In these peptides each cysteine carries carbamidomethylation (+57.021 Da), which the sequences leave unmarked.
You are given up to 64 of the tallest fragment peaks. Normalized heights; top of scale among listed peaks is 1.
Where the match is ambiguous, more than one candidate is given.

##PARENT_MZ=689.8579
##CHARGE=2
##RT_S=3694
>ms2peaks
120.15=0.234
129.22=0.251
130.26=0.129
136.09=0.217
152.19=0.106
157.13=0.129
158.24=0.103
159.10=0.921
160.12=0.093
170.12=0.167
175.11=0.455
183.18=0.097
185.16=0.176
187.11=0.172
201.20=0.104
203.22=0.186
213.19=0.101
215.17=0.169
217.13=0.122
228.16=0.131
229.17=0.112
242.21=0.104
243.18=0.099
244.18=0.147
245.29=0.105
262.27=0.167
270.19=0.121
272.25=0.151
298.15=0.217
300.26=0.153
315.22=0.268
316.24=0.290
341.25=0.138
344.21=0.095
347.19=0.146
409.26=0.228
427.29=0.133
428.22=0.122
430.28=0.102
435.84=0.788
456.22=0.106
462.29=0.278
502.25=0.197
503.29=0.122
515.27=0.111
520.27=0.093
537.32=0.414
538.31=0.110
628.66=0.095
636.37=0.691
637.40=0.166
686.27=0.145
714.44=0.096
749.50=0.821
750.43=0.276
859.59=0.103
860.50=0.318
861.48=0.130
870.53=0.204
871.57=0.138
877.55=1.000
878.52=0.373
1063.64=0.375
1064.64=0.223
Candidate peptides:
* SDLWQLVQFSR [99%]
PTMs: none
Molecular formula: C63H95N17O18
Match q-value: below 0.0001
Neutral mass: 1377.701 Da
Stretches of unproven order: S1-D2, S10-R11
Fragment ions: imm(F) 120.15 | y1-H2O 157.13 | imm(W) 159.10 | a2 or y1 175.11 | b2-H2O 185.16 | b2 203.22 | y2-H2O 244.18 | y2 262.27 | b3-H2O 298.15 | b3 316.24 | y3 409.26 | b4 502.25 | y4-NH3 520.27 | y4 537.32 | y4 13C 538.31 | y5 636.37 | y5 13C 637.40 | y6 749.50 | y6 13C 750.43 | y7-NH3 860.50 | y7-NH3 13C 861.48 | y7 877.55 | y7 13C 878.52 | y8 1063.64 | y8 13C 1064.64

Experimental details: Derived from Escherichia coli. Experimental condition: material: cell pellet; medium: Mueller-Hinton II broth; time: overnight culture. The protease here was trypsin. Fragmentation was carried out by HCD, with Orbitrap Fusion Lumos as the instrument. MS2 resolution: low (0.5 m/z tolerance).